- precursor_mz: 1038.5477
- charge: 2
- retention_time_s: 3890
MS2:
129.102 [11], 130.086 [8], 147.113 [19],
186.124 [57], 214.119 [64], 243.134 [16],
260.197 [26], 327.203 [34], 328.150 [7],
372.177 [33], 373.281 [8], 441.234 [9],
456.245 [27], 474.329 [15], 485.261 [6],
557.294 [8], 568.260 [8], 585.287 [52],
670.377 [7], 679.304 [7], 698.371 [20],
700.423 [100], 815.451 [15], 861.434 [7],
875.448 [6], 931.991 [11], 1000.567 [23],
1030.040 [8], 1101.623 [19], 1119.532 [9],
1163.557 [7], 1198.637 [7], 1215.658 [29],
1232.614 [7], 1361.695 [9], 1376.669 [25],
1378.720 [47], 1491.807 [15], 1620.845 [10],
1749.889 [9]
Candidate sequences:
- NVLEEIYNTGKDPETIIK (prob. 0.99)
Modified residues: none
Molecular formula: C92H150N22O32
Calculated mass: 2075.0787 Da
Error: +1.1 ppm
Backbone bonds with an ion: 14 of 17
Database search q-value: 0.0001
Source protein: Aspartyl/glutamyl-tRNA(Asn/Gln) amidotransferase subunit B (gatB, A0A857DJY0)
Protein positions: 397-414
Taxon: Dehalobacter restrictus
Neutral mass: 2075.081 Da
Fragment matches:
147.113,y1
260.197,y2
373.281,y3
474.329,y4
700.423,y6
815.451,y7
1000.567,y9
1101.623,y10
1215.658,y11
1378.720,y12
1491.807,y13
1620.845,y14
1749.889,y15
875.448,y15^2
931.991,y16^2
214.119,b2
327.203,b3
456.245,b4
585.287,b5
698.371,b6
861.434,b7
1376.669,b12
129.102,y1-18
130.086,y1-17
1198.637,y11-17
1361.695,y12-17
568.260,b5-17
186.124,a2
557.294,a5
670.377,a6
1030.040,precursor-17^2
243.134,internal-LE
328.150,internal-PET
372.177,internal-LEE
441.234,internal-PETI
485.261,internal-LEEI

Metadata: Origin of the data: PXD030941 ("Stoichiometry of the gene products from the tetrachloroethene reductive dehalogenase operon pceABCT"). Sample source (organism): Dehalobacter restrictus. Protein digestion was performed with trypsin. Run on Orbitrap Exploris 480, fragmented with HCD.